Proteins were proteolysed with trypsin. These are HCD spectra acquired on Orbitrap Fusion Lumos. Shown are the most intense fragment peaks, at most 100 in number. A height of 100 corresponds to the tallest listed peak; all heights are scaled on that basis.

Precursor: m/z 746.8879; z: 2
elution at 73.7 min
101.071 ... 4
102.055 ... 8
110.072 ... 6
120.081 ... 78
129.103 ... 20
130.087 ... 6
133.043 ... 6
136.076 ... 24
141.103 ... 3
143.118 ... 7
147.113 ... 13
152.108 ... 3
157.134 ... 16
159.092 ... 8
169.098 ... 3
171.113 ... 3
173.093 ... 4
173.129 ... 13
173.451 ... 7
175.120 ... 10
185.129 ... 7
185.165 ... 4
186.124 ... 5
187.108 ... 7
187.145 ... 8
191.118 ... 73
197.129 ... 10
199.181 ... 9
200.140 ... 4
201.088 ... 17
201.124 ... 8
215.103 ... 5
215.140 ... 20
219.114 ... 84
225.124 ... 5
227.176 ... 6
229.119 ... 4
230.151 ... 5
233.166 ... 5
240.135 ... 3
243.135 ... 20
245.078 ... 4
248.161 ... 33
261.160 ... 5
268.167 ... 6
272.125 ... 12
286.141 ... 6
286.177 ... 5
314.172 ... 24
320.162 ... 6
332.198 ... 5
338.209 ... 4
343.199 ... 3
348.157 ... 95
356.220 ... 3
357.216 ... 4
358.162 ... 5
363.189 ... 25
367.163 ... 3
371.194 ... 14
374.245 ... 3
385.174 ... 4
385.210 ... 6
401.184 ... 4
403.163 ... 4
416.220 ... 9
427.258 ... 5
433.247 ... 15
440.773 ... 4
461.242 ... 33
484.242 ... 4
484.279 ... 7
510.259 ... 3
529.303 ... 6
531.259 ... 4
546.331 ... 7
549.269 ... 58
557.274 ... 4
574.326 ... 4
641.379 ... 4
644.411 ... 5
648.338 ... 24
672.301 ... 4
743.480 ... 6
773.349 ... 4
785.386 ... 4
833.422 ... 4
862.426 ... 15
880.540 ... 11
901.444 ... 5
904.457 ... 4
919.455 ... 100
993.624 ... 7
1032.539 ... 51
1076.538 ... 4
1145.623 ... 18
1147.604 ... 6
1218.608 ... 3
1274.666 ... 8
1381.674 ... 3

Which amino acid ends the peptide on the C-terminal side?
Lysine, K.

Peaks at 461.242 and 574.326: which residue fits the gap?
A difference of 113.084 is observed; it matches leucine or isoleucine (L/I), residue mass 113.084.

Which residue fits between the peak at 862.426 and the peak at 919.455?
Gap 57.029: glycine (G), residue mass 57.021.

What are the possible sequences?
1) FAELLGDVVWDTK, probability 99%

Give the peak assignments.
y1 147.113
y2 248.161
y3 363.189
y4 549.269
y5 648.338
y7 862.426
y8 919.455
y9 1032.539
y10 1145.623
y11 1274.666
b2 219.114
b3 348.157
b4 461.242
b5 574.326
y1-H2O 129.103
y1-NH3 130.087
y2-H2O 230.151
y4-H2O 531.259
y8-H2O 901.444
a2 191.118
a3 320.162
a4 433.247
a5 546.331
int LG-CO 143.118
int LG 171.113
int AE-CO 173.093
int DV-CO 187.108
int LL-CO 199.181
int AE 201.088
int DV 215.103
int EL-CO 215.140
int EL-H2O 225.124
int LL 227.176
int EL 243.135
int GDV 272.125
int LGD 286.141
int AEL 314.172
int ELL-H2O 338.209
int ELL 356.220
int GDVV 371.194
int LGDV 385.210
int VWD 401.184
int WDT 403.163
int AELL 427.258
imm(E) 102.055
imm(F) 120.081
imm(W) 159.092

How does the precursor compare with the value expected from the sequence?
Calculation gives m/z 746.8877, hence an error of +0.2 ppm.

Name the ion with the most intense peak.
The signal at m/z 919.455 corresponds to y8, namely the last 8 residues (GDVVWDTK), charge 1+.

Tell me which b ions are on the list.
b2, b3, b4 and b5.